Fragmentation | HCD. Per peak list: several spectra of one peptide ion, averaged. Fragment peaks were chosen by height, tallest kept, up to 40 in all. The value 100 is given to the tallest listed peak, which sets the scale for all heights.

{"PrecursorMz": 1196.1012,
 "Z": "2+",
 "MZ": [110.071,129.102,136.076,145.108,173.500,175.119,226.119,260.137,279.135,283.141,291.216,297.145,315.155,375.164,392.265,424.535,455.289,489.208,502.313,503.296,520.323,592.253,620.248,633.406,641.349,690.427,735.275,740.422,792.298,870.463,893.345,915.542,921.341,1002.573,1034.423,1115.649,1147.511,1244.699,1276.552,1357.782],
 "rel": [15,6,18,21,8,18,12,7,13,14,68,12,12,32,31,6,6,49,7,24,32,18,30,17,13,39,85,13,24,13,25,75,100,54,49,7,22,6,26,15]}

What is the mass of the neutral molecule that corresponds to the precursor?
Take the m/z, subtract 1.00728, multiply what remains by 2, and you get 2390.188 Da.

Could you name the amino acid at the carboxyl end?
The residue is lysine (K).

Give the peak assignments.
y1+	291.22
y2+	392.27
y3+	520.32
y4+	633.41
y5+	690.43
y7+	915.54
y8+	1002.57
y9+	1115.65
y10+	1244.70
y11+	1357.78
b1+	260.14
b2+	375.16
b3+	489.21
b4+	620.25
b5+	735.28
b6+	792.30
b7+	921.34
b8+	1034.42
b9+	1147.51
b10+	1276.55
y3-H2O+	502.31
y3-NH3+	503.30
a4+	592.25
a7+	893.35
internal PQ	226.12
internal PQG	283.14
cleaved tag	145.11

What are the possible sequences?
[+144.1021]-DDNMDGEILEISPQGIQTK[+144.1021]
Confidence: 99%

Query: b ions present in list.
b1, b2, b3, b4, b5, b6, b7, b8, b9 and b10.

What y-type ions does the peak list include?
y1, y2, y3, y4, y5, y7, y8, y9, y10 and y11.

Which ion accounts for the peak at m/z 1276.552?
It is b10+ at m/z 1276.552: the first 10 residues (DDNMDGEILE), charge 1+.